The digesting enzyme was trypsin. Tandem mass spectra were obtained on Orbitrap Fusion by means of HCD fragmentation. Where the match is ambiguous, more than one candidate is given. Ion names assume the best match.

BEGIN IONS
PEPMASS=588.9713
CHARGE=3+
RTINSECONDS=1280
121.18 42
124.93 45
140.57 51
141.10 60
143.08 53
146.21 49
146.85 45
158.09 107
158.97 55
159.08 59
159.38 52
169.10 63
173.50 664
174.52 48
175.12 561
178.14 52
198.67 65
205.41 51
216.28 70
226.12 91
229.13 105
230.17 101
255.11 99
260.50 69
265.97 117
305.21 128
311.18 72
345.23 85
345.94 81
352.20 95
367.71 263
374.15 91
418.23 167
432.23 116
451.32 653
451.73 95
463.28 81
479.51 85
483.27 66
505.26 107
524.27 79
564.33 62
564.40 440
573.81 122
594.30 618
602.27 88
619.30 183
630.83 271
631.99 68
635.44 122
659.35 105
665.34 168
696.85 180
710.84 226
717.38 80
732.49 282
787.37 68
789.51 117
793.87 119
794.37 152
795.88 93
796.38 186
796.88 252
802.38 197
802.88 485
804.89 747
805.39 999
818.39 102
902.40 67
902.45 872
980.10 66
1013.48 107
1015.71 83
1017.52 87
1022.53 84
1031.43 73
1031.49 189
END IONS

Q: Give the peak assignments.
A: 175.12 [y1], 345.23 [y3], 505.26 [y4], 619.30 [y5], 805.39 [y7], 902.45 [y8], 451.73 [y8++], 1031.49 [y9], 594.30 [y10++], 463.28 [b2], 367.71 [b4++], 432.23 [b5++], 524.27 [b7++], 573.81 [b8++], 630.83 [b9++], 710.84 [b10++], 158.09 [y1-NH3], 229.13 [y2-NH3], 602.27 [y5-NH3], 1013.48 [y9-H2O], 717.38 [b4-NH3], 374.15 [internal VNC[Carbamidomethyl]], 305.21 [tag ion]

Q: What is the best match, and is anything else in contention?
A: {"[TMTpro]-GTDREPSVNC[Carbamidomethyl]VAR": "very high"}

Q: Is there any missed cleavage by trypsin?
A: Missed after R4; count 1.

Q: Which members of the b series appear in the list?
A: b2, b4, b5, b7, b8, b9 and b10.

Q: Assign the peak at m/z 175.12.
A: m/z 175.12: y1, the last residue (R), charge 1+.